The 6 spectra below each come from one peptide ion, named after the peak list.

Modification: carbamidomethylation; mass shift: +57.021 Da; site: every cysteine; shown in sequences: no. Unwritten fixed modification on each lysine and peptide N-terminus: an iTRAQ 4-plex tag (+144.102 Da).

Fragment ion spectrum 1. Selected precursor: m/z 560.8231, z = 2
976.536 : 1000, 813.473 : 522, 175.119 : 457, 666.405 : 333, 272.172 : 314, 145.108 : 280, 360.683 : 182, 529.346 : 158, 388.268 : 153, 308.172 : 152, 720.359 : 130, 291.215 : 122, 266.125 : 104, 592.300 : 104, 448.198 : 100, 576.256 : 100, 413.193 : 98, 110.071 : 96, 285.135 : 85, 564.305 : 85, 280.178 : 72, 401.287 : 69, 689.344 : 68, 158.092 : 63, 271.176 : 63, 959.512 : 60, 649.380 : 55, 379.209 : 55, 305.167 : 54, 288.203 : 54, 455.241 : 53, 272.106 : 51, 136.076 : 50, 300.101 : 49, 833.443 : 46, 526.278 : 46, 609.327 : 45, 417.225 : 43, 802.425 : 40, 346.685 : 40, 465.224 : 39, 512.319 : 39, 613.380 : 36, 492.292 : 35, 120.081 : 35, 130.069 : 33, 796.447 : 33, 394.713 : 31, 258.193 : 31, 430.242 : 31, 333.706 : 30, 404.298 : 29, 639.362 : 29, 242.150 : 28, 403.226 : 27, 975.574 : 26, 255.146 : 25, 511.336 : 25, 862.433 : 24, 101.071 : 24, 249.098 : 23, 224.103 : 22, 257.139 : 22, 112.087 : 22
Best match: YFHQLLR
Confidence in the match: secure
Not ruled out: none close
Formula: C51[13C]3H81N14[15N]O11 | Theoretical neutral mass: 1119.6311 Da | Measured neutral mass: 1119.632 Da
Peak labels:
- immonium Q, 101.071
- immonium H, 110.071
- immonium R-NH3, 112.087
- immonium F, 120.081
- immonium Y, 136.076
- tag ion, 145.108
- y1-NH3, 158.092
- y1, 175.119
- internal QL, 242.150
- internal FH-CO, 257.139
- internal HQ, 266.125
- y2-NH3, 271.176
- a1, 280.178
- internal FH, 285.135
- y2, 288.203
- b1, 308.172
- y5^2, 333.706
- b4^2, 360.683
- internal HQL, 379.209
- y3, 401.287
- internal FHQ, 413.193
- b5^2, 417.225
- b2, 455.241
- internal HQLL, 492.292
- y4-H2O, 511.336
- y4-NH3, 512.319
- internal FHQL, 526.278
- y4, 529.346
- a3, 564.305
- b3, 592.300
- y5-NH3, 649.380
- y5, 666.405
- b4, 720.359
- y6-NH3, 796.447
- y6, 813.473
- b5, 833.443

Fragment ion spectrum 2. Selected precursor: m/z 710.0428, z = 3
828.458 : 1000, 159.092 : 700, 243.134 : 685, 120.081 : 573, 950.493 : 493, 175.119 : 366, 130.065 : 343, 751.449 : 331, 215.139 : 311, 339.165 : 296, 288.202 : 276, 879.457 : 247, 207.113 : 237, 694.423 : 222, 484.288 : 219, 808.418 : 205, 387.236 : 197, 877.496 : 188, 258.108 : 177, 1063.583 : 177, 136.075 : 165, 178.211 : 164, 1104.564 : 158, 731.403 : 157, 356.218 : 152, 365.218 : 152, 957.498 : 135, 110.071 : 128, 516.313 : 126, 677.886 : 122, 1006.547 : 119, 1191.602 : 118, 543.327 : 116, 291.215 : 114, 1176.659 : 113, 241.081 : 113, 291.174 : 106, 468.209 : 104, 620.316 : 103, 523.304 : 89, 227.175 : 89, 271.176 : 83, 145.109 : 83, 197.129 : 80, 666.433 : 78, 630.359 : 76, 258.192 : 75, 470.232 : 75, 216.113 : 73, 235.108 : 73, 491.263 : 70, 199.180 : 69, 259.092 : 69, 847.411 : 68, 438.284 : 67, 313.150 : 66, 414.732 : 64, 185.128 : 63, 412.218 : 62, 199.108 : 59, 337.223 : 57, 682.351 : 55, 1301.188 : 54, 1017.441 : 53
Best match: IEPPLGWSFEPTNVELR
Confidence in the match: secure
Not ruled out: none close
Formula: C96[13C]3H150N23[15N]O28 | Theoretical neutral mass: 2127.1122 Da | Measured neutral mass: 2127.107 Da
Peak labels:
- immonium F, 120.081
- tag ion, 145.109
- immonium W, 159.092
- y1, 175.119
- internal PT, 199.108
- internal SF-CO, 207.113
- internal EL-CO, 215.139
- internal SF, 235.108
- internal EL, 243.134
- b1, 258.192
- y2-NH3, 271.176
- y2, 288.202
- internal PTN, 313.150
- internal PPLG, 365.218
- b2, 387.236
- internal PTNV, 412.218
- y7^2, 414.732
- b3, 484.288
- y4, 516.313
- y5, 630.359
- a5, 666.433
- b5, 694.423
- y6, 731.403
- b6, 751.449
- y7, 828.458
- y8, 957.498
- b8-H2O, 1006.547
- y9, 1104.564
- y10, 1191.602

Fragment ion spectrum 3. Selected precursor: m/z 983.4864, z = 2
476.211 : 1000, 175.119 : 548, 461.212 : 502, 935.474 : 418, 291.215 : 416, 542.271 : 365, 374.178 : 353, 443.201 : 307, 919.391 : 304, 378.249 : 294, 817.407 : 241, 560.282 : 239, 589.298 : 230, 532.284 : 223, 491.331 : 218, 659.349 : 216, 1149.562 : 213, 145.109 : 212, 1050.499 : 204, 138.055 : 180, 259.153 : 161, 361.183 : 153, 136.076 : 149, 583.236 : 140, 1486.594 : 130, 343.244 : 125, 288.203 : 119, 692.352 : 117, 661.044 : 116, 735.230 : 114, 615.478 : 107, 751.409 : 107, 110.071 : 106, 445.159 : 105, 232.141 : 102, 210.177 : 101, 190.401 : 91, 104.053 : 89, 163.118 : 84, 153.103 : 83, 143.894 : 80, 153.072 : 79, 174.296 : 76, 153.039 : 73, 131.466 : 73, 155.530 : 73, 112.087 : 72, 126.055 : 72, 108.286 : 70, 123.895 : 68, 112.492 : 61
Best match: SEDLLDVDTAAGGFQQR
Confidence in the match: secure
Not ruled out: none close
Formula: C80[13C]3H132N23[15N]O31 | Theoretical neutral mass: 1964.9561 Da | Measured neutral mass: 1964.958 Da
Peak labels:
- immonium R-NH3, 112.087
- tag ion, 145.109
- y1, 175.119
- b1, 232.141
- b2, 361.183
- internal GFQQ, 461.212
- b3, 476.211
- b4, 589.298
- y6, 692.352
- b6, 817.407
- y9, 935.474
- y10, 1050.499
- y11, 1149.562

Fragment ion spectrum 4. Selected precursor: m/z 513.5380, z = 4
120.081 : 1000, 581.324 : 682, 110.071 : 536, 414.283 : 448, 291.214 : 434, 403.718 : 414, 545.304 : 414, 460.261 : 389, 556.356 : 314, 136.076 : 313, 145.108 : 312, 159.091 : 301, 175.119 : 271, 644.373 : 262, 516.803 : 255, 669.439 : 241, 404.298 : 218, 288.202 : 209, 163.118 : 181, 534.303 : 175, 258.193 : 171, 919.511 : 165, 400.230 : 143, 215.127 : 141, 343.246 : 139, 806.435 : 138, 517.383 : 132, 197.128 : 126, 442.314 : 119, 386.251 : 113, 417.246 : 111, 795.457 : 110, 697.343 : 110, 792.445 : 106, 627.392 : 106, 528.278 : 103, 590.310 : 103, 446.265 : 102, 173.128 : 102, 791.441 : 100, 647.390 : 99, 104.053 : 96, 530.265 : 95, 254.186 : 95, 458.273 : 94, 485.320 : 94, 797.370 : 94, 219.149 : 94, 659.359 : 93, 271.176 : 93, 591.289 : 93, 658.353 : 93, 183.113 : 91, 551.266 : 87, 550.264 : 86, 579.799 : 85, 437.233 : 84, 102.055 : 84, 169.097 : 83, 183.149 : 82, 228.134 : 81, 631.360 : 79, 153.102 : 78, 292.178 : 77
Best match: MKEEIIEVFVQELR
Confidence in the match: probable
Not ruled out: none close
Formula: C87[13C]6H155N21[15N]2O26S | Theoretical neutral mass: 2050.1376 Da | Measured neutral mass: 2050.123 Da
Peak labels:
- immonium E, 102.055
- immonium M, 104.053
- immonium F, 120.081
- tag ion, 145.108
- y1, 175.119
- y2-NH3, 271.176
- y2, 288.202
- b4^2, 403.718
- y3, 417.246
- b5^2, 460.261
- b6^2, 516.803
- y4-NH3, 528.278
- y4, 545.304
- b7^2, 581.324
- y5, 644.373
- y6, 791.441
- b4, 806.435
- b5, 919.511

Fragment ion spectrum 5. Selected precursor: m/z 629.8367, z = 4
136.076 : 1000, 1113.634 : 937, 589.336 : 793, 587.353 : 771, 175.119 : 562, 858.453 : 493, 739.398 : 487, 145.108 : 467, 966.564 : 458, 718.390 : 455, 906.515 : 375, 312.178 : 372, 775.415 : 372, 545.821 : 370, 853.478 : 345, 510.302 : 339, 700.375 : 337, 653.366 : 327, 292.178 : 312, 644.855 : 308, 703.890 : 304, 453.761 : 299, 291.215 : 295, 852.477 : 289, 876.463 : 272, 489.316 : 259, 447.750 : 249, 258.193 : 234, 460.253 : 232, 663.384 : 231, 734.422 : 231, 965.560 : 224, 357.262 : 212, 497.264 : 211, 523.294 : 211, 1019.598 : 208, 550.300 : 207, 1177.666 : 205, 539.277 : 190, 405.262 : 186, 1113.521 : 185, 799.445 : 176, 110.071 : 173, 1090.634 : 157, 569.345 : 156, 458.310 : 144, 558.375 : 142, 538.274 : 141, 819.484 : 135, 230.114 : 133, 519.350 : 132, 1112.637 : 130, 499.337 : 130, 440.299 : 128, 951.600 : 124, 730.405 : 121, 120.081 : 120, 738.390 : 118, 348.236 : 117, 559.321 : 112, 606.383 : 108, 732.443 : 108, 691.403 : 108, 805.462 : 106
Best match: LVTEMGTYATQSALSSSRPTK
Confidence in the match: secure
Not ruled out: none close
Formula: C102[13C]6H182N28[15N]2O36S | Theoretical neutral mass: 2515.3196 Da | Measured neutral mass: 2515.318 Da
Peak labels:
- immonium Y, 136.076
- tag ion, 145.108
- internal TQ, 230.114
- b1, 258.193
- y1, 291.215
- b2, 357.262
- b3-H2O, 440.299
- y7^2, 453.761
- b3, 458.310
- y3, 489.316
- y8^2, 510.302
- y9^2, 545.821
- b4-H2O, 569.345
- b4, 587.353
- y10^2, 589.336
- y11-NH3^2, 644.855
- y11^2, 653.366
- y12^2, 703.890
- b5, 718.390
- y13-H2O^2, 730.405
- y5, 732.443
- b6, 775.415
- y6, 819.484
- b7-H2O, 858.453
- b7, 876.463
- y7, 906.515
- y8, 1019.598
- y9, 1090.634
- y10, 1177.666

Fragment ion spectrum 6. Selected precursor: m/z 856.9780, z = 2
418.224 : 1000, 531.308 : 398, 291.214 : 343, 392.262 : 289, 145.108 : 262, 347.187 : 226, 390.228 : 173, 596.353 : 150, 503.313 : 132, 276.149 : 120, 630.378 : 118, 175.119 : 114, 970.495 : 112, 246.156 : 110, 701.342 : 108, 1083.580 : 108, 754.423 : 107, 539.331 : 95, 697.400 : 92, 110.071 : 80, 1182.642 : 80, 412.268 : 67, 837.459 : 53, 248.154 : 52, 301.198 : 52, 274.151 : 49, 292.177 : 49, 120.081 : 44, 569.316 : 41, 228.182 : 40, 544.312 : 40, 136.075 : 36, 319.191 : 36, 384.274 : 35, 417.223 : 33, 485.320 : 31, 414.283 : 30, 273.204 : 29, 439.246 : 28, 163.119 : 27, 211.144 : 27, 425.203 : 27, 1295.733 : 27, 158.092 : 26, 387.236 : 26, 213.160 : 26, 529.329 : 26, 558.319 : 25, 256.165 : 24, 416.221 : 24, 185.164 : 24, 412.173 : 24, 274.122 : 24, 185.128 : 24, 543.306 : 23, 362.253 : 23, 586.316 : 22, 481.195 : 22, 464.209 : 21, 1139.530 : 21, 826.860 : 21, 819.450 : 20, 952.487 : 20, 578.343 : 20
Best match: MAAIVIDTGTGFTK
Confidence in the match: secure
Not ruled out: none close
Formula: C71[13C]6H129N17[15N]2O22S | Theoretical neutral mass: 1711.9422 Da | Measured neutral mass: 1711.941 Da
Peak labels:
- immonium F, 120.081
- tag ion, 145.108
- internal AI, 185.128
- internal IV-CO, 185.164
- internal IV, 213.160
- a1, 248.154
- internal AAI, 256.165
- y1-H2O, 273.204
- b1, 276.149
- y1, 291.214
- a2, 319.191
- b2, 347.187
- a3, 390.228
- y2, 392.262
- b3, 418.224
- a4, 503.313
- b4, 531.308
- y3, 539.331
- y4-H2O, 578.343
- y4, 596.353
- b5, 630.378
- y5, 697.400
- y6, 754.423
- y7-H2O, 837.459
- y8-H2O, 952.487
- y8, 970.495
- y9, 1083.580
- y10, 1182.642
- y11, 1295.733

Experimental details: The sample is from Mus musculus. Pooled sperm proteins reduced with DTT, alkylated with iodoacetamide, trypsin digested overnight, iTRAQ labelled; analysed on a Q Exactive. The sample: material: sperm; itraq mix: Cmtm4 knockout and wild type. For digestion, trypsin was used. Spectra from Q Exactive.